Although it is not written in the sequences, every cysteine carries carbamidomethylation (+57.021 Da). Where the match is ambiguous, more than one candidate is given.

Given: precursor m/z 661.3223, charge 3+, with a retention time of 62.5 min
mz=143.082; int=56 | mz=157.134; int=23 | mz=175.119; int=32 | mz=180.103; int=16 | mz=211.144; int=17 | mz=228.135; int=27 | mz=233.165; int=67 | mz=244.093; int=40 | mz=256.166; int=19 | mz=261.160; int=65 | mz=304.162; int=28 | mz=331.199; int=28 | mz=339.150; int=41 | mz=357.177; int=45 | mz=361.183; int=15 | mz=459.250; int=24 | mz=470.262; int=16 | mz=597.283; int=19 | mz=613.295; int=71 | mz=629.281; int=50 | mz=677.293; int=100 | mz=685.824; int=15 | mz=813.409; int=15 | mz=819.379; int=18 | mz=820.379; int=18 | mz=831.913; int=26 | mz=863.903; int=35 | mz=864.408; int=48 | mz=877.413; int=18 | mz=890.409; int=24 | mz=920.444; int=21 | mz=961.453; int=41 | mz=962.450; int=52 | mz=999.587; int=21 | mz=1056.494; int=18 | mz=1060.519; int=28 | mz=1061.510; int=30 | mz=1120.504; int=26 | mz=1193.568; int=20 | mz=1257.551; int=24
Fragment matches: 143.082 b2; 175.119 y1; 256.166 b3; 304.162 y2; 339.150 y5^2; 357.177 internal LNE; 470.262 internal LNEI; 597.283 y10-CH4SO^2; 613.295 y5-CH4SO; 629.281 y10^2; 677.293 y5; 685.824 y11^2; 813.409 y7-CH4SO; 831.913 y14-CH4SO^2; 863.903 y14^2; 864.408 y14^2 13C; 877.413 y7; 920.444 y15^2; 1056.494 y9-CH4SO; 1120.504 y9; 1257.551 y10
Proposed peptides: {"AALNEIIHDQSLPM[Oxidation]EER": 0.90}
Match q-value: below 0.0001 | Neutral mass: 1980.945 Da | Residues the ladder does not order: N4-I6, D9-Q10, S11-L12, P13-E15

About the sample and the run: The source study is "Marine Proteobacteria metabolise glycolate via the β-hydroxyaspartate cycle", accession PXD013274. Species: Paracoccus denitrificans PD1222. Sample conditions: strain: PD1222; material: cells; time: mid-exponential phase; extract: SDS lysate, tryptic peptides (SP3). Peptides were produced with trypsin as the protease. Measured on Q Exactive.